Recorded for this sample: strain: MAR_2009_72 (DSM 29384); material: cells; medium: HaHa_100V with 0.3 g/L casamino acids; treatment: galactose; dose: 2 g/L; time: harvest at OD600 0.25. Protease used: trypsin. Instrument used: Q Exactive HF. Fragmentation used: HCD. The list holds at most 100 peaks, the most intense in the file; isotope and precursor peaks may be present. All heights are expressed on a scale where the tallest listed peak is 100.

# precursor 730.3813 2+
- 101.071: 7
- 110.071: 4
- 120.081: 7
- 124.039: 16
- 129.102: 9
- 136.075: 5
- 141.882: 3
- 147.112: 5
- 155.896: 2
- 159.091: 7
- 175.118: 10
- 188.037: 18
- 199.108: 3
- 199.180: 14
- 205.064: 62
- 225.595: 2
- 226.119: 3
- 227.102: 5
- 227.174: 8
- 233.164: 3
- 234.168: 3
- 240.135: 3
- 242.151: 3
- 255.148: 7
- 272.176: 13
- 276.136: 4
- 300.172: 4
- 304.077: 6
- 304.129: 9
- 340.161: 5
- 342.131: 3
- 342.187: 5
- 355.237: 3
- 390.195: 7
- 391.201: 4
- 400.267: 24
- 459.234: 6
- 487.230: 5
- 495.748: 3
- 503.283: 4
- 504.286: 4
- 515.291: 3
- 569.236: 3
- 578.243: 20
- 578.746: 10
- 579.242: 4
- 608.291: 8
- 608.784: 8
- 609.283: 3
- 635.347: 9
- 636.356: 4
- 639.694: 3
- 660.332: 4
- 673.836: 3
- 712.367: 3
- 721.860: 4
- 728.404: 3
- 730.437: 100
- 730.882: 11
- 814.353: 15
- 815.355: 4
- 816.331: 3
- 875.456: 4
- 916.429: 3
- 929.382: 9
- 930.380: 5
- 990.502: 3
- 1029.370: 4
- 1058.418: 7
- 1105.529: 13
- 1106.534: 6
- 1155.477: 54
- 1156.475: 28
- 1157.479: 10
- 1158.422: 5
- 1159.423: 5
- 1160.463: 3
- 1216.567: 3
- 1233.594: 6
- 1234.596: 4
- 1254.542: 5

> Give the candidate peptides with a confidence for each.
ILQN(+0.98)DFNVDPKR
Est. probability: 0.99

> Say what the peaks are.
175.118 = y1, 400.267 = y3, 515.291 = y4, 728.404 = y6, 990.502 = y8, 495.748 = y8^2, 1105.529 = y9, 1233.594 = y10, 673.836 = y11^2, 227.174 = b2, 355.237 = b3, 1216.567 = y10-NH3, 608.291 = y10-H2O^2, 608.784 = y10-NH3^2, 199.180 = a2, 721.860 = precursor-NH3^2, 101.071 = immonium Q, 120.081 = immonium F, 609.283 = y10-NH3^2 13C, 1106.534 = y9 13C, 1234.596 = y10 13C

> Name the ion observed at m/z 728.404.
The m/z 728.404 peak is y6, meaning the last 6 residues (NVDPKR), charge 1+.

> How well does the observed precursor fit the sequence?
The m/z calculates to 730.3806, so the error is +0.9 ppm.

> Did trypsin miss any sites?
The chain stayed uncut after K11, which makes 1.

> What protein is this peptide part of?
Chemotaxis protein MotB (SAMN05192540_2766, A0A1H4R5U2, Maribacter dokdonensis), residues 224 to 235 (not unique: other genes encoding it, 1).